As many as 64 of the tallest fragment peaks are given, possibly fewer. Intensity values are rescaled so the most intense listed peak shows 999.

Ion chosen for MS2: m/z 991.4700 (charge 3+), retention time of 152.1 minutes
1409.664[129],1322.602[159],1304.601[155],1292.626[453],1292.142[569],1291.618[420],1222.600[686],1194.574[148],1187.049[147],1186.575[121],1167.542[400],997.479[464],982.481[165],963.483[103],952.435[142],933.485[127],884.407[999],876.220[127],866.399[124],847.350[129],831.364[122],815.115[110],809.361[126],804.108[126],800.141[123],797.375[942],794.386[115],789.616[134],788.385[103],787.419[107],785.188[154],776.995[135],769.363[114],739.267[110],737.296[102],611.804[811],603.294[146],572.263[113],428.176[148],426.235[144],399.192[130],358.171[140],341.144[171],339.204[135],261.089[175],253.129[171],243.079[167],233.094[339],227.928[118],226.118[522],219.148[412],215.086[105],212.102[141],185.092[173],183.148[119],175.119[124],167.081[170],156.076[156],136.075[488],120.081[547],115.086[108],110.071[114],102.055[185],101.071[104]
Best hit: EMEPLGWIHTQPNESPQLSPQDVTTH as its M+1 isotope
Assignment confidence: fairly high, 85%
Mods: none | Matched intensity: 55% | Backbone bonds with an ion: 11 of 25 | From protein: Pre-mRNA-processing-splicing factor 8 (PRPF8, Q6P2Q9) | Protein positions: 2171-2196 | Measured neutral mass: 2971.388 Da (M+1 peak) | Stretches of unproven order: E1-M2, P4-L5, G6-Q11, P12-S15, P16-Q17, P20-Q21, D22-V23
Annotated peaks: 101.071 (imm Q); 102.055 (a1); 110.071 (imm H); 156.076 (y1); 167.081 (internal SP-18); 185.092 (internal SP); 212.102 (internal PN); 226.118 (internal QP); 233.094 (a2); 243.079 (b2-18); 261.089 (b2); 341.144 (internal PNE); 358.171 (y3); 399.192 (y7^2+); 426.235 (internal SPQL); 428.176 (internal PNES); 572.263 (y5); 603.294 (y11-17^2+); 611.804 (y11^2+); 797.375 (y7); 866.399 (y8-18); 884.407 (y8); 997.479 (y9); 1186.575 (y21^2+); 1222.600 (y11); 1291.618 (y23^2+); 1304.601 (b11-18); 1322.602 (b11)

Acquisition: This sample is of Homo sapiens origin. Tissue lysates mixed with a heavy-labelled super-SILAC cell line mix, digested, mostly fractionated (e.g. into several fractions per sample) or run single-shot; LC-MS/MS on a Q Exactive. Fragmentation | HCD.